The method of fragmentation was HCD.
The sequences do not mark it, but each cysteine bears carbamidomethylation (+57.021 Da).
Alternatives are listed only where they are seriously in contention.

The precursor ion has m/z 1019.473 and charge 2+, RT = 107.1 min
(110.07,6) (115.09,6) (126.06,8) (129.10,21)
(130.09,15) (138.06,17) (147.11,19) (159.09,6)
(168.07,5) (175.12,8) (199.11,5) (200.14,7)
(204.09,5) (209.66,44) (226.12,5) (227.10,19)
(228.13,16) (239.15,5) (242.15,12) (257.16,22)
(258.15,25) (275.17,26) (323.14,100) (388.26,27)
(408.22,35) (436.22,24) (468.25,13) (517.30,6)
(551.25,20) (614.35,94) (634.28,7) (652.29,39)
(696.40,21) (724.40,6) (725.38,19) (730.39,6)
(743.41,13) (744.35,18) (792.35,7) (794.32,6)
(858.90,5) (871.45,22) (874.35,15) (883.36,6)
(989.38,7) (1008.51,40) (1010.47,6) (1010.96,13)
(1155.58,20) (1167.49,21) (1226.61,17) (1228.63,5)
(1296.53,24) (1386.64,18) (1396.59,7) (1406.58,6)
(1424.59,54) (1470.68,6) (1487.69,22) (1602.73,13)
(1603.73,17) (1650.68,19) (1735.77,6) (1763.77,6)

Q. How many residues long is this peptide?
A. Peptide length = 17 residues.

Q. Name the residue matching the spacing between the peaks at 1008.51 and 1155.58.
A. The gap comes to 147.07. The residue that fits is phenylalanine (F), residue mass 147.07.

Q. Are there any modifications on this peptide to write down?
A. Yes: cyclisation to pyroglutamate on the N-terminus.

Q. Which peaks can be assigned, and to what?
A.
ion	m/z
y(1)	147.11
y(2)	275.17
y(3)	388.26
y(4)	517.30
y(5)	614.35
y(7)	871.45
y(8)	1008.51
y(9)	1155.58
y(10)	1226.61
y(11)	1386.64
y(12)	1487.69
y(12)^2	744.35
y(13)	1602.73
b(3)	323.14
b(4)	436.22
b(5)	551.25
b(6)	652.29
b(8)	883.36
b(10)	1167.49
b(11)	1296.53
b(12)	1424.59
b(14)	1650.68
b(15)	1763.77
y(1)-H2O	129.10
y(1)-NH3	130.09
y(2)-H2O	257.16
y(2)-NH3	258.15
y(6)-H2O	724.40
y(6)-NH3	725.38
y(12)-NH3	1470.68
b(6)-H2O	634.28
b(7)-H2O	794.32
b(12)-H2O	1406.58
a(4)	408.22
a(12)	1396.59
a(15)	1735.77
precursor-H2O^2	1010.47
precursor-NH3^2	1010.96
internal PE-CO	199.11
internal NL-CO	200.14
internal QP	226.12
internal PE	227.10
internal NL	228.13
internal LQ	242.15
internal QPEL	468.25
H immonium	110.07
y(13) M+1	1603.73

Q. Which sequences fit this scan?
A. [-17.0265]-QPNLDTCAFHEQPELQK
Assignment confidence: firm, 99%
Other contenders: nothing close